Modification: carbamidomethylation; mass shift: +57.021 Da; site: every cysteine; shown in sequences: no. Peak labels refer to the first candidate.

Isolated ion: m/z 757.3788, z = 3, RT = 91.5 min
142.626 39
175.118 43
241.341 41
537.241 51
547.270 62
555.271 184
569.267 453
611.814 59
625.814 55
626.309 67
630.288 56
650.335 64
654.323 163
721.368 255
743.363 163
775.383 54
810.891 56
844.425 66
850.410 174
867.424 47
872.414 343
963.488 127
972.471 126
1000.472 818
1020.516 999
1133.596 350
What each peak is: {"y1": 175.118, "y5": 537.241, "y6": 650.335, "y7": 721.368, "y8": 850.410, "y9": 963.488, "y10": 1020.516, "y11": 1133.596, "b6": 630.288, "b7": 743.363, "b8": 872.414, "b9": 1000.472, "b10²⁺": 569.267, "b11²⁺": 625.814, "b12²⁺": 654.323, "b14²⁺": 775.383, "b15²⁺": 810.891, "a9": 972.471}
Putative IDs:
* REGAESLEQHLGLEALMSSGR (confidence 99%)
PTMs: none
Calculated monoisotopic mass: 2269.1121 Da
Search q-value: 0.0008
Observed mass: 2269.115 Da
Order not shown by the fragments: R1-S6, M17-G20

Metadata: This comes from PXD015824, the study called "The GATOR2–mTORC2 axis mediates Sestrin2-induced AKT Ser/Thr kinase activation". Derived from Homo sapiens. Sample conditions: strain: HepG2; material: cell lysate; extract: anti-Flag pull-down; time: 24 h after adenovirus. The protease used was trypsin. The spectra come from Orbitrap Fusion, and fragmentation was by HCD.